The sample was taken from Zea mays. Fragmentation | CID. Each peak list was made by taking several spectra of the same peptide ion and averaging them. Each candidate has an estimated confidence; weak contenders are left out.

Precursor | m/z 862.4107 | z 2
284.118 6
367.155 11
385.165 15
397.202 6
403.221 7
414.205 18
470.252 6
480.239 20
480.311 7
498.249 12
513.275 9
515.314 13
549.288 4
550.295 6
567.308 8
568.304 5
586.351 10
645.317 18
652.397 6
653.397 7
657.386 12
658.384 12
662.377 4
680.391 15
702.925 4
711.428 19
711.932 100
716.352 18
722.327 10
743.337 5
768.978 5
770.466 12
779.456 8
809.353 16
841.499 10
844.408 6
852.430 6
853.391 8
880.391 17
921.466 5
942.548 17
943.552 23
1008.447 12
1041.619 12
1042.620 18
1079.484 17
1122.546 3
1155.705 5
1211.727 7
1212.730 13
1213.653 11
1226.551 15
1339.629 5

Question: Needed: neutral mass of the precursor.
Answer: Using (m/z − 1.00728) × 2, the mass is 1722.807 Da.

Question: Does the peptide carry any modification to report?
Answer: None.

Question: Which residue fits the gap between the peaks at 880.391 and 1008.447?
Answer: It works out to 128.056, which fits glutamine (Q) (residue mass 128.059).

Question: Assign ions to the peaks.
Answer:
y3 +DLR	403.221
y6 +GMM	722.327
y7 +S	809.353
y8 +A	880.391
y9 +Q	1008.447
y10 +A	1079.484
y11 +F	1226.551
y12 +L	1339.629
b3 +DPA	284.118
b4 +T	385.165
b5 +L	498.249
b6 +F	645.317
b7 +A	716.352
b8 +Q	844.408
b4-H2O	367.155
b5-H2O	480.239
a5	470.252
prec-H2O++	853.391

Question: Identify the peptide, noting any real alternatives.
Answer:
#1 DPATLFAQASGMMDLR 0.99

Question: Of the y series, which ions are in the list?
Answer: y3, y6, y7, y8, y9, y10, y11 and y12.